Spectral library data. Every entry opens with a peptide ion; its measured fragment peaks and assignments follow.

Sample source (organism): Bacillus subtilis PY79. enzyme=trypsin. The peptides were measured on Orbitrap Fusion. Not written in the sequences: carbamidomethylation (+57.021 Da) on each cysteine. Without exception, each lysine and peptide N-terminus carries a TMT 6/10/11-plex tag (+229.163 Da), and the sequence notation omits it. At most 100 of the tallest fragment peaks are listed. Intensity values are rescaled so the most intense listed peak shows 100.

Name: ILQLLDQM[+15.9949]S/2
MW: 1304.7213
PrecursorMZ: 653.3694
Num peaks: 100
101.071 3 immonium Q
110.071 14
120.081 24
136.076 10
159.092 6
167.082 2
173.128 1
175.119 3
176.160 5
178.233 4
183.149 14
188.160 4
189.087 4 y2-CH4SO
195.076 3
197.129 2
201.123 3
203.103 3
211.144 7
213.087 2
229.118 2
230.093 2
230.170 40 tag ion
235.075 3 y2-H2O
242.150 2
244.093 4
248.181 23
253.086 5 y2
259.075 3
259.268 100
272.125 2
282.109 2
282.182 2
292.703 3
299.136 2
300.120 2
315.260 8 a1
317.203 2
324.206 2
331.218 1
343.255 18 b1
363.134 2 y3-H2O
373.165 3
376.276 31
386.261 1
397.136 2
400.276 2
423.199 2
428.344 2 a2
433.298 3
436.277 2
447.314 4
456.339 21 b2
461.134 2
464.272 4
471.199 2
473.366 3
489.361 3
506.320 1
523.345 3
529.318 2
535.309 7
539.377 2
548.326 2
556.403 5 a3
557.388 7
562.356 4
568.848 2
584.398 50 b3
592.331 16
594.381 1
600.358 2
619.378 5
644.420 2
645.378 2
663.404 2
669.488 5 a4
670.473 5
691.400 8
697.483 40 b4
739.494 7
757.504 9
766.433 2
782.572 2 a5
806.427 45
810.567 9 b5
849.469 2
856.572 2
877.464 27
925.595 19 b6
942.621 3
977.480 3
996.537 5
1024.532 10
1053.654 3 b7
1088.527 2
1143.588 2
1582.803 1
1609.876 2
1783.996 5
1801.061 5
Reliability: confident, 99%

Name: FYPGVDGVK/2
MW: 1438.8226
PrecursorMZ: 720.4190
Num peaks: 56
110.071 3
136.076 2 immonium Y
155.081 2 int PG
169.133 1
176.160 7
178.231 2
188.160 4
218.150 1
230.170 45 tag ion
248.181 2
254.150 2 int PGV
259.265 100
318.145 1 int YPG
349.244 17 a1
369.177 2 int PGVD
374.240 2
376.276 22 y1
377.239 36 b1
433.298 3
437.286 1
475.345 3 y2
489.267 1
489.361 3
497.273 1
512.308 13 a2
532.367 44 y3
534.345 2
540.303 21 b2
590.409 5
601.389 1
630.368 2 y4-NH3
647.394 19 y4
671.375 1
677.446 6
694.377 5 b4
703.424 1
724.390 1
742.404 4
746.463 2 y5
765.452 4 a5
793.447 3 b5
803.484 4 y6
811.458 1
882.526 2 y7-H2O
900.537 18 y7
908.474 8 b6
965.495 2 b7
979.522 2
981.721 1
1001.020 1
1063.602 3 y8
1064.583 1
1075.485 1
1210.669 1
1281.705 6
1283.695 1
Reliability: confident, 99%

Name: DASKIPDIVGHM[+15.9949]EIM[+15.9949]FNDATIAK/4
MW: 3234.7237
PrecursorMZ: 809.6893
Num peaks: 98
110.071 22 immonium H
120.081 3 immonium F
136.076 2
159.133 1
167.093 4 int GH-CO
173.092 1 int AT
176.160 3
178.236 2
187.145 2
188.160 2
195.088 3 int GH
201.087 1
213.087 2 int PD
221.104 2
230.078 1 int ND
230.171 22 tag ion
248.181 11
259.267 71
273.213 2
277.086 1 int M[+15.9949]E
278.126 2
284.125 2
301.208 3
315.265 1
326.173 1 int IPD
342.124 1 int GHM[+15.9949]
345.198 4 b1
372.160 2
372.246 5
376.277 21 y1
377.147 1 int FND
384.153 1
447.314 36 y2
471.167 1 int GHM[+15.9949]E
473.295 3
487.811 2
501.289 22
503.268 1 b3
522.651 1
560.399 17 y3
572.363 5
575.373 1
600.358 33
603.264 1
624.009 2
653.421 3
661.447 17 y4
672.394 3
697.411 24
703.403 3
717.905 1
727.438 1
732.485 12 y5
778.429 2
782.494 9
788.486 1
814.958 2
815.479 2
816.486 4
832.532 4 a4
841.500 2
847.512 7 y6
860.527 15 b4
922.541 2
944.535 1 y7-NH3
945.618 8 a5
961.555 7 y7
973.612 28 b5
1027.563 5
1033.570 1
1108.623 6 y8
1113.706 3
1164.672 3
1174.641 1
1185.687 100 b7
1191.659 3 y9-CH4SO
1296.740 1
1298.766 34 b8
1369.852 4 a9
1397.851 32 b9
1454.865 75 b10
1458.810 3
1517.817 4
1563.931 13 a11
1564.935 20 a11 isotope
1591.927 28 b11
1674.965 22 b12-CH4SO
1738.962 17 b12
1759.982 2
1765.970 2
1776.014 5
1804.008 29 b13-CH4SO
1868.009 32 b13
1917.085 3 b14-CH4SO
2000.127 7
2064.130 7 b15-CH4SO
2395.125 2
2441.269 4
Reliability: confident, 99%

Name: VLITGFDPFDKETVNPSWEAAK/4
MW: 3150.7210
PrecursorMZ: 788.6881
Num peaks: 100
110.071 9
120.081 14 immonium F
136.076 17
159.092 13 immonium W
175.119 4
176.160 5
183.150 7
211.145 5
230.171 40 tag ion
248.181 22
259.268 100
284.125 4
301.245 3 a1
329.240 9 b1
376.277 43 y1
433.299 4
442.324 12 b2
447.314 25 y2
463.309 3
473.331 7
489.361 4
518.352 23 y3
520.331 5
522.828 3
523.346 14
539.340 3
546.346 7
555.409 8 b3
561.315 4
565.339 5
601.390 4
622.414 4
634.887 5
635.360 3
647.396 13 y4
656.456 7 b4
659.433 4
669.347 6
685.412 3
702.450 6
705.379 3
713.478 5 b5
721.418 6
764.400 4
768.421 5
810.478 3
822.474 5
833.473 4 y5
834.491 10
838.491 4
860.548 3 b6
865.452 3
916.528 6
920.506 3 y6
927.895 5
931.525 3
944.585 3
946.529 5
975.575 21 b7
993.580 5
1015.603 4
1028.566 10
1072.120 3
1072.632 16 b8
1122.623 13
1126.615 5
1145.700 4
1155.682 12
1160.625 5
1173.694 24
1188.695 4
1253.664 5
1258.782 6
1286.776 19
1288.759 5
1316.752 13
1385.840 11
1488.915 6
1513.907 6
1599.011 3
1642.947 8
1821.033 6 b12
1904.072 5 b13-H2O
1923.081 10
1949.211 6
1993.134 4
2021.145 4 b14
2060.289 7
2135.181 25 b15
2171.354 9
2197.365 7
2207.215 5
2281.406 7
2300.360 3
2302.256 3 b17-NH3
2653.599 5
2863.701 28
2881.698 16
3076.824 4
3134.856 12
Reliability: confident, 99%

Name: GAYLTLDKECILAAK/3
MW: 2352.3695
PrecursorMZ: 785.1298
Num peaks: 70
110.071 7
120.081 3
136.076 4 immonium Y
157.097 1
159.133 1
175.119 1
176.160 4
188.160 4
228.135 2
230.171 28 tag ion
248.181 18
259.268 100
287.192 2 b1
301.208 2
315.260 2
327.204 1
330.235 2 a2
343.255 1
358.230 3 b2
376.277 12 y1
414.293 1
433.299 1
447.314 5 y2
493.298 2 a3
518.351 5 y3
521.294 7 b3
527.378 1
528.380 3
606.385 1 a4
629.429 1
631.436 3 y4
634.378 5 b4
656.421 2
657.423 8
674.451 3
717.415 1 b5-H2O
735.427 5 b5
744.520 1 y5
757.486 2
760.428 1 int KECI
801.537 1
829.584 2
847.986 2
848.505 2 b6
858.547 2
895.477 1
904.546 2 y6
954.043 1 b13 2+
963.539 10 b7
1033.593 3 y7
1065.586 2
1178.668 1
1232.722 4
1320.797 2 b8
1347.772 1
1348.751 2
1390.854 11 y8
1421.843 1 a9
1449.841 3 b9
1504.907 3
1581.878 5 a10
1609.870 6 b10
1722.958 5 b11
1833.104 1 y12
1835.038 3
2123.209 2
2177.209 2
2195.253 18
2293.076 1
2353.403 21
Reliability: confident, 99%